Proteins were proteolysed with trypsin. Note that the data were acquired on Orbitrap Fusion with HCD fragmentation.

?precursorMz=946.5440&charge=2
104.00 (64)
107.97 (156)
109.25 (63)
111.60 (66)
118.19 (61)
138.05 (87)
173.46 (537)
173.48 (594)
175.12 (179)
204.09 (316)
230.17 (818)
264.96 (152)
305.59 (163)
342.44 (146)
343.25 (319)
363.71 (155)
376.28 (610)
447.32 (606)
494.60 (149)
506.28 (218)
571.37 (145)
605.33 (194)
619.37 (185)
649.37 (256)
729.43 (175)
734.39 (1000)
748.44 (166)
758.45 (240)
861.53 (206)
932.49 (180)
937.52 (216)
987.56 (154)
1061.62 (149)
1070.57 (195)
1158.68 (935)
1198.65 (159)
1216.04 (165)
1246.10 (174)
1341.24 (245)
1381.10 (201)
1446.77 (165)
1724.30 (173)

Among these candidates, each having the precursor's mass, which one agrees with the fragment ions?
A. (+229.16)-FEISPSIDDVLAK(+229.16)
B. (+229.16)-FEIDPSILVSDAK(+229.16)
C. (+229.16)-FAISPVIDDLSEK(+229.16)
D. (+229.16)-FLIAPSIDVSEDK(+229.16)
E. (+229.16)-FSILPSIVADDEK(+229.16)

Option: B; peptide: (+229.16)-FEIDPSILVSDAK(+229.16). Matched b and y ions by option: 4 for A, 10 for B, 1 for C, 1 for D and 1 for E.

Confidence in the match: 99%
Marked peaks:
| m/z | ion |
|---|---|
| 230.17 | tag ion |
| 376.28 | y1 |
| 447.32 | y2 |
| 506.28 | b2 |
| 619.37 | b3 |
| 649.37 | y4 |
| 734.39 | b4 |
| 748.44 | y5 |
| 861.53 | y6 |
| 1061.62 | y8 |
| 1158.68 | y9 |